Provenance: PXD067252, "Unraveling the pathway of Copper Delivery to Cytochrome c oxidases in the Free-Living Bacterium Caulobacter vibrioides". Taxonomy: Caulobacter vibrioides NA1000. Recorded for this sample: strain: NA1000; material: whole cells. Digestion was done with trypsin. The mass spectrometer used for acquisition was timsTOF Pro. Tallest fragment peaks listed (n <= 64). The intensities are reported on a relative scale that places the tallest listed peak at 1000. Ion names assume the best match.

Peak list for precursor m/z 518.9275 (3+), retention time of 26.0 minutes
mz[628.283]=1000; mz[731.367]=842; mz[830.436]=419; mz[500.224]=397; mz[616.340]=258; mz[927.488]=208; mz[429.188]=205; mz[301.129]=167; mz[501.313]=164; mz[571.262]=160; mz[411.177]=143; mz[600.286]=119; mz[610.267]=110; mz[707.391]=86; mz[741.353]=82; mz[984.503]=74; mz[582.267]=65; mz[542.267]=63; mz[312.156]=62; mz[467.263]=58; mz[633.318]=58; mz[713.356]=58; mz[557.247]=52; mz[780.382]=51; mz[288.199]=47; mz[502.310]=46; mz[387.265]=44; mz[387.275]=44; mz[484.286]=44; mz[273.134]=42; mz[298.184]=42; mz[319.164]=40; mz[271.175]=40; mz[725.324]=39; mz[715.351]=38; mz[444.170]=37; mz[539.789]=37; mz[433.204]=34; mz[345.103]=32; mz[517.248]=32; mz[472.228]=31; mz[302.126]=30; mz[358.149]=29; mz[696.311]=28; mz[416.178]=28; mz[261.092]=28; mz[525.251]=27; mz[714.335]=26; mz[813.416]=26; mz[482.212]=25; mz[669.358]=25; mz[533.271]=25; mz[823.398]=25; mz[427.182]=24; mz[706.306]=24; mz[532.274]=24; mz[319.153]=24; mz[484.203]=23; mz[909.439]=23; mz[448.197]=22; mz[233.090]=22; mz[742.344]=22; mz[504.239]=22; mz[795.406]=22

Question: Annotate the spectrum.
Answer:
- 628.283: b6
- 731.367: y6
- 830.436: y7
- 500.224: b4
- 616.340: y5
- 927.488: y8
- 429.188: b3
- 301.129: b2
- 501.313: y4
- 571.262: b5
- 411.177: b3-H2O
- 600.286: a6
- 610.267: b6-H2O
- 984.503: y9
- 312.156: int. PVD
- 713.356: y6-H2O
- 288.199: y2
- 387.275: y3
- 484.286: y4-NH3
- 273.134: a2
- 271.175: y2-NH3
- 444.170: int. VDDN
- 345.103: int. DDN
- 472.228: a4
- 714.335: y6-NH3
- 813.416: y7-NH3
- 482.212: b4-H2O
- 427.182: int. PVDD

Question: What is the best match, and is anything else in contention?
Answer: HYQAAGPVDDNVLR [99%]

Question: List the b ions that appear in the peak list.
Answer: b2, b3, b4, b5 and b6.